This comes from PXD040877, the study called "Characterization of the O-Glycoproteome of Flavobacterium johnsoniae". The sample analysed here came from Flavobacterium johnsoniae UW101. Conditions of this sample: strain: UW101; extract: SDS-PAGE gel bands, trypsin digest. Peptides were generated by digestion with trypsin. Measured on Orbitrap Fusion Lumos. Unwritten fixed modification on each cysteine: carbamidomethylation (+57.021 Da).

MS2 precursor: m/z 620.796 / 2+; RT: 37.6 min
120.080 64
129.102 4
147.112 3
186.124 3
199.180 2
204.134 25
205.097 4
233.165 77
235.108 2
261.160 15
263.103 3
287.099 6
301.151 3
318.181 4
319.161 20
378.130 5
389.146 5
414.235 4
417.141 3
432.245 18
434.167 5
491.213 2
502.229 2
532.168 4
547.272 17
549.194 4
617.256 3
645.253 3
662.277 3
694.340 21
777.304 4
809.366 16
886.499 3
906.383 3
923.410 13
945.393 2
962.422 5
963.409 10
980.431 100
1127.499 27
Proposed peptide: LFGNDFDLDGK [99%]
Calculated mass: 1239.5772 Da
Explained intensity: 93%
Backbone bonds with an ion: 10 of 10
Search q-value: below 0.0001
Protein's organism: Flavobacterium johnsoniae
Residues whose order the peaks leave open: none
Identified fragments: y9 at 980.431, a2 at 233.165, imm(F) at 120.080, y10 at 1127.499, y2 at 204.134, y6 at 694.340, y3 at 319.161, y4 at 432.245, y5 at 547.272, y7 at 809.366, b2 at 261.160, y8 at 923.410, y9-NH3 at 963.409, int GND at 287.099, int FGND at 434.167, y9-H2O at 962.422, int DFD at 378.130, int FG at 205.097, y1-H2O at 129.102, y4-H2O at 414.235, b3 at 318.181, y2-H2O at 186.124, y3-H2O at 301.151, y1 at 147.112, y8-NH3 at 906.383, int DF at 263.103, int DFDL at 491.213, int DF-CO at 235.108